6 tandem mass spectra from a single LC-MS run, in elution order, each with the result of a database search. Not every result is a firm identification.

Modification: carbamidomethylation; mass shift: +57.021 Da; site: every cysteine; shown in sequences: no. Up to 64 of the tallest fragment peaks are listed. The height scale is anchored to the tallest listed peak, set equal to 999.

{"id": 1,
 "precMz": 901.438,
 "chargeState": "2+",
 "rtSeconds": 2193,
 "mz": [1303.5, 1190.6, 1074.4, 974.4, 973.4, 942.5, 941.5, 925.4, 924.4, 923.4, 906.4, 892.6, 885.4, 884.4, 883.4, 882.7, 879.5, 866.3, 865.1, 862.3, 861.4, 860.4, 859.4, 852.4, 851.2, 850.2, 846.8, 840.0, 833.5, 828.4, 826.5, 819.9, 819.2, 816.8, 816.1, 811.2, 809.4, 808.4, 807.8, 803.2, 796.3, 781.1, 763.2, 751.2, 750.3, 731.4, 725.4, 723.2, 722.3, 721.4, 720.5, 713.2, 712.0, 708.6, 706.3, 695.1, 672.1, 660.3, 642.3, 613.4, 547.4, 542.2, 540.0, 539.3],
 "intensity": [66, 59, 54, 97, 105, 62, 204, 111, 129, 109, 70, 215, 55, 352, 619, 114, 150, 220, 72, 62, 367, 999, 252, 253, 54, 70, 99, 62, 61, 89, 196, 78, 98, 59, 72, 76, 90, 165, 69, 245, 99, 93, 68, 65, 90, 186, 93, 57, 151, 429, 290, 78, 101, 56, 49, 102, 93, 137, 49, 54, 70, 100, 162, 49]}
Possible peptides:
#1 AVGAAENNTLPSEATAER isolated at M+1 (prob. 0.90)
Fragment assignments:
547.4 y(5)
613.4 b(7)
763.2 y(7)
816.1 y(16)++
828.4 b(9)
860.4 y(8)
861.4 y(8) iso1
923.4 b(10)-H2O
924.4 b(10)-NH3
941.5 b(10)
942.5 b(10) iso1
973.4 y(9)
1074.4 y(10)

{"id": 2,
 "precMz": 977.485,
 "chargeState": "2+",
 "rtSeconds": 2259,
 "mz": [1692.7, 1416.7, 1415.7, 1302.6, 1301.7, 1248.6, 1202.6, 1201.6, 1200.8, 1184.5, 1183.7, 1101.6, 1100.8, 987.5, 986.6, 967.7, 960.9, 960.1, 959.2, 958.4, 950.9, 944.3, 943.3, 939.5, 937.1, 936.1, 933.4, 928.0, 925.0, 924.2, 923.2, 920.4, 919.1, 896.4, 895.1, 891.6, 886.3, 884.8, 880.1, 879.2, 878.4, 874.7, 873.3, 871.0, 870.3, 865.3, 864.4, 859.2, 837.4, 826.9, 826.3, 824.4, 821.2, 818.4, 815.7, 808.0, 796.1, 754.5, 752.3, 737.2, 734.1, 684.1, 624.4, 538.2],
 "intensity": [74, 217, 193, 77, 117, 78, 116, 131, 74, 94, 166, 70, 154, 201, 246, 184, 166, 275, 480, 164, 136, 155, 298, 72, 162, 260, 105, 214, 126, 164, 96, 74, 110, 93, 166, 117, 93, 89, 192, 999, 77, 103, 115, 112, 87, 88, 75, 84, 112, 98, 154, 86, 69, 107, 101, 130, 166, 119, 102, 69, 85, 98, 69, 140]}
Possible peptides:
#1 ATEHVDVTNPATQEVVSR isolated at M+1 (prob. 0.80)
Fragment assignments:
538.2 b(5)
752.3 b(7)
818.4 y(7)
939.5 a(9)
986.6 y(9)
1100.8 y(10)
1101.6 y(10) iso1
1183.7 y(11)-H2O
1184.5 y(11)-H2O iso1
1201.6 y(11)
1202.6 y(11) iso1
1415.7 y(13)

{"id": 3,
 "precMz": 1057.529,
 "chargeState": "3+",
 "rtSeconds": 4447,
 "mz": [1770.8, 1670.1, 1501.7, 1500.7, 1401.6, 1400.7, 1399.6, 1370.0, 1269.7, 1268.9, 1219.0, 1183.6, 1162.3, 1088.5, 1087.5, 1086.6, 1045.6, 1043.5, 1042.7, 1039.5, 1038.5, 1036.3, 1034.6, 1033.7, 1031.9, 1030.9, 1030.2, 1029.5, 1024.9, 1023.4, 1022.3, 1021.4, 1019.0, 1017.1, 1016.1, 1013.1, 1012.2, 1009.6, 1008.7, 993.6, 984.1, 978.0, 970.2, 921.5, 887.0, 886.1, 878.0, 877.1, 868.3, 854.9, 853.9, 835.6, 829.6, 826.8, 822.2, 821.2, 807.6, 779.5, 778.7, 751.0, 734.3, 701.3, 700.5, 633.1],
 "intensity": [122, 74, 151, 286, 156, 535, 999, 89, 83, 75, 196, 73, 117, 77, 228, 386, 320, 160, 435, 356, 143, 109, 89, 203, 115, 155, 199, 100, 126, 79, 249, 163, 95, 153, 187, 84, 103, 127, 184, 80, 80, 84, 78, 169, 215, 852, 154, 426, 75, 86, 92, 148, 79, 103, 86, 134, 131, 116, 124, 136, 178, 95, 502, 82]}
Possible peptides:
#1 QHAFPILSDSSPLYLTPSEPAALTAEEER isolated at M+1 (prob. 0.90)
Fragment assignments:
633.1 y(5)
700.5 y(13)++
734.3 y(6)
751.0 y(14)++
778.7 b(14)++
807.6 y(15)++ or b(7)
835.6 b(15)++
877.1 b(16)-H2O++
886.1 b(16)++
978.0 b(18)++
1033.7 b(19)-H2O++
1042.7 b(19)++
1086.6 y(10)
1087.5 y(10) iso1
1162.3 b(22)++
1183.6 b(11)
1219.0 b(23)++
1268.9 b(24)++
1399.6 y(13)
1400.7 y(13) iso1
1500.7 y(14)
1501.7 y(14) iso1
1670.1 b(15)
1770.8 b(16)

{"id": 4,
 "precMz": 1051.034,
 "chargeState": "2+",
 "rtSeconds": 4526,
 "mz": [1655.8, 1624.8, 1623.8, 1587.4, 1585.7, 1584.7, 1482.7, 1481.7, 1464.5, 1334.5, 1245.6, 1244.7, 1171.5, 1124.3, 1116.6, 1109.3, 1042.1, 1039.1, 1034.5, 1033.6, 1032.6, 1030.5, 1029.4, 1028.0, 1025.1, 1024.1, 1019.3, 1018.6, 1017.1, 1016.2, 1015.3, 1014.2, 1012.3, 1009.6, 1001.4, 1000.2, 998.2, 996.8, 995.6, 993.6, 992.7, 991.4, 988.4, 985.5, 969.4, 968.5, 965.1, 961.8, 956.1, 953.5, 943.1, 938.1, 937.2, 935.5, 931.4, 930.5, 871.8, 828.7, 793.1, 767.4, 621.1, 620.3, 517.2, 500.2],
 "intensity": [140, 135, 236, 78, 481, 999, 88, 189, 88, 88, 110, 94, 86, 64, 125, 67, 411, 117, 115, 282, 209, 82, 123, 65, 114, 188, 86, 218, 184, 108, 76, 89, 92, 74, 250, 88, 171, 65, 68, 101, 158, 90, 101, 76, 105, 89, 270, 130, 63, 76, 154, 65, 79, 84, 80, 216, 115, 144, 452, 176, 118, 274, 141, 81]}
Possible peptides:
#1 FNIAAPGADQSVYFPFTQK (prob. 0.90)
Fragment assignments:
500.2 b(5)-NH3
517.2 b(5)
620.3 y(5)
621.1 y(5) iso1
767.4 y(6)
793.1 y(14)++
828.7 y(15)++
930.5 y(7)
931.4 y(7) iso1
985.5 b(10)
1029.4 y(8)
1030.5 y(8) iso1
1042.1 prec-H2O++
1116.6 y(9)
1171.5 b(12)
1244.7 y(10)
1334.5 b(13)
1481.7 b(14)
1482.7 b(14) iso1
1584.7 y(14)
1585.7 y(14) iso1
1655.8 y(15)

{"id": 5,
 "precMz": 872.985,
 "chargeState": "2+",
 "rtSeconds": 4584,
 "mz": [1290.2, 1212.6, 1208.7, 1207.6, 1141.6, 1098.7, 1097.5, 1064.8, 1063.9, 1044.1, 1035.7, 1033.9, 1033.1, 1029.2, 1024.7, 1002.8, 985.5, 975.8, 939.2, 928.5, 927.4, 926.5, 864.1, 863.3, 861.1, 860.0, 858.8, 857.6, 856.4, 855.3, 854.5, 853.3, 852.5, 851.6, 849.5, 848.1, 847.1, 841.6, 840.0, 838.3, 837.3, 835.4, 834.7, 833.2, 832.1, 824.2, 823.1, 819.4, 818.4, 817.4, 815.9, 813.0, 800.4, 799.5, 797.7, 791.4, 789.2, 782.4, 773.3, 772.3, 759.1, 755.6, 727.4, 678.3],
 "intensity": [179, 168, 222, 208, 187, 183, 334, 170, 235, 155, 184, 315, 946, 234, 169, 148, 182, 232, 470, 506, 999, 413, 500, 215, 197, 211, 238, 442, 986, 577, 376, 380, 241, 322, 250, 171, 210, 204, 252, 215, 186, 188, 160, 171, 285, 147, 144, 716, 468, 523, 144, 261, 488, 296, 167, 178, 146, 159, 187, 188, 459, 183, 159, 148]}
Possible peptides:
#1 SFGIGAANVAGPILESIK isolated at M+1 (prob. 0.30)
Fragment assignments:
755.6 y(16)++
782.4 y(7)-NH3
799.5 y(7)
817.4 b(9)
856.4 y(8)
863.3 prec-H2O++
927.4 y(9)
928.5 y(9) iso1

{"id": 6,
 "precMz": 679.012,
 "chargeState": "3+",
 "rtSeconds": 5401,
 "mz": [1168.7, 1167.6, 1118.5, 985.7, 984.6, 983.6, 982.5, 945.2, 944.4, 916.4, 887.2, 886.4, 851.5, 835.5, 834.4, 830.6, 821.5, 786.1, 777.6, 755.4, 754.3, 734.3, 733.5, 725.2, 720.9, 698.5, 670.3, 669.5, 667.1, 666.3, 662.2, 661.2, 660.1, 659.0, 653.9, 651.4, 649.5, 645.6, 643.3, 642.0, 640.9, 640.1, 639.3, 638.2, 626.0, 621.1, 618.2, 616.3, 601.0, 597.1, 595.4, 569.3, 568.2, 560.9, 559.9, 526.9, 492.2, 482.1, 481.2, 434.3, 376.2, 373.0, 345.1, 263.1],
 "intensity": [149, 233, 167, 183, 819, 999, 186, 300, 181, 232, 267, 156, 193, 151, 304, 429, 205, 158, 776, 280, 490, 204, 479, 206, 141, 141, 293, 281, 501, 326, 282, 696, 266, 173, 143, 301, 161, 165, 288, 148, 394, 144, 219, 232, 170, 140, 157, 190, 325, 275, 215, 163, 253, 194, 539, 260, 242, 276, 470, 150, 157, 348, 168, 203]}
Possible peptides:
#1 YVIPLFTFADLDASGNYK isolated at M+1 (prob. 0.99)
Fragment assignments:
263.1 b(2)
376.2 b(3)
434.3 y(8)++
481.2 y(4)
526.9 b(9)++
568.2 y(5)
601.0 y(11)++
640.9 b(11)++
651.4 y(12)++
698.5 b(12)++
733.5 b(6) or b(13)++
754.3 y(7)
755.4 y(7) iso1
777.6 b(14)++
834.4 b(7)
835.5 b(7) iso1
886.4 y(16)++
944.4 b(17)++
982.5 y(9)
1167.6 b(10)
1168.7 b(10) iso1

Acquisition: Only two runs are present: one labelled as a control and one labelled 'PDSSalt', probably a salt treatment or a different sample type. The proteins underwent trypsin digestion. How were the ions fragmented? By CID. Fragment masses are of low resolution, good to about 0.5 m/z.